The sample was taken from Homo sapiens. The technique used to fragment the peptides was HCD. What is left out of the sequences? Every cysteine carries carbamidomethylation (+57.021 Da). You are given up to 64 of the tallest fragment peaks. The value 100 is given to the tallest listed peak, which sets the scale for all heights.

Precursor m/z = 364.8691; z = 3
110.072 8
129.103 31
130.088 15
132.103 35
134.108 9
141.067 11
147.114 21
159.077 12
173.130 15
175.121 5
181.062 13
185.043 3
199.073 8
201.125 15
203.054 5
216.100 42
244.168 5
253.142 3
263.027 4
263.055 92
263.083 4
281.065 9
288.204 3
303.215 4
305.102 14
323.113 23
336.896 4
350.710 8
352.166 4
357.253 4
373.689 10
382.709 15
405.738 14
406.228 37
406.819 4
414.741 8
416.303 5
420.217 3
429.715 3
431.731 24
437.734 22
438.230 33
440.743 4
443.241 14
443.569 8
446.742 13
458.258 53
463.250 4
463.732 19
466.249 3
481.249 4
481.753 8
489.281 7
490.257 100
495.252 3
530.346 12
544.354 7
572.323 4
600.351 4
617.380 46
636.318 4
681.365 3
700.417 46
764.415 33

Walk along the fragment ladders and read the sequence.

The precursor, m/z 364.8691 with charge state 3+, has neutral mass 1091.585 Da.

y ladder as read from the C-terminus, with water plus a proton (19.018) as the base:
y1 147.114: +128.096 = K
y2 303.215: +156.101 = R
y3 416.303: +113.088 = L/I
y4 530.346: +114.043 = N
y5 617.380: +87.034 = S
y6 764.415: +147.035 = M(+15.99)
Subtracting the last y ion from MH+: 328.18 = a gap (residues unknown)

Together the steps give [gap 328.18]M[+15.9949]SNLRK, with each open stretch written as its mass. Each L may be isoleucine.

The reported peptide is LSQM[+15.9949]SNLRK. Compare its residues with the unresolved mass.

The gap of 328.18 is LSQ, calculated 328.175.
Whole peptide: calculated 1091.576 Da, measured 1091.585.

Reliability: 0.99
Peak annotations:
147.114	y1
303.215	y2
416.303	y3
530.346	y4
617.380	y5
764.415	y6
382.709	y6++
446.742	y7++
490.257	y8++
201.125	b2
129.103	y1-H2O
130.088	y1-NH3
600.351	y5-NH3
700.417	y6-CH4SO
350.710	y6-CH4SO++
414.741	y7-CH4SO++
437.734	y7-H2O++
438.230	y7-NH3++
458.258	y8-CH4SO++
481.249	y8-H2O++
173.130	a2